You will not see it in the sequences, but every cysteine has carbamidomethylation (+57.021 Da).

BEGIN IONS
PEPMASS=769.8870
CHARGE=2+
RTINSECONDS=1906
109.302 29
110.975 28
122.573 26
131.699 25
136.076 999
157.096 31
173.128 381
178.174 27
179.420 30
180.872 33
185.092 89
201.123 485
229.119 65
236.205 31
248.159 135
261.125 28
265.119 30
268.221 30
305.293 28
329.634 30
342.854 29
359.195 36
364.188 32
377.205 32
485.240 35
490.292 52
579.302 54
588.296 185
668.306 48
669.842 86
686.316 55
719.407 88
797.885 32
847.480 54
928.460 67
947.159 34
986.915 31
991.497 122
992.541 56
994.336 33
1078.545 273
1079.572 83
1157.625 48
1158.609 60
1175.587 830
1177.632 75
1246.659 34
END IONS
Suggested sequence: SLYPSGSQTQIETK
Certainty: very high, 99%
Elemental formula: C66H107N17O25
Theoretical neutral mass: 1537.7624 Da
Precursor mass error: -1.9 ppm
Intensity explained: 77%
Backbone bonds with an ion: 8 of 13
Source protein: Dystonin (DST, Q03001)
Organism: Homo sapiens
Precursor neutral mass: 1537.759 Da
Residues whose order the peaks leave open: S1-L2, G6-Q8, T9-Q10, T13-K14
Annotation: 136.076 [Imm-Y], 157.096 [internal PS-CO], 173.128 [a2], 185.092 [internal PS], 201.123 [b2], 248.159 [y2], 261.125 [internal YP], 359.195 [y3-H2O], 364.188 [b3], 377.205 [y3], 490.292 [y4], 579.302 [y11-H2O++], 588.296 [y11++], 669.842 [y12++], 719.407 [y6], 991.497 [y9], 1078.545 [y10], 1175.587 [y11]

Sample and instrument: The sample is from Homo sapiens. Peptide fragmentation: HCD.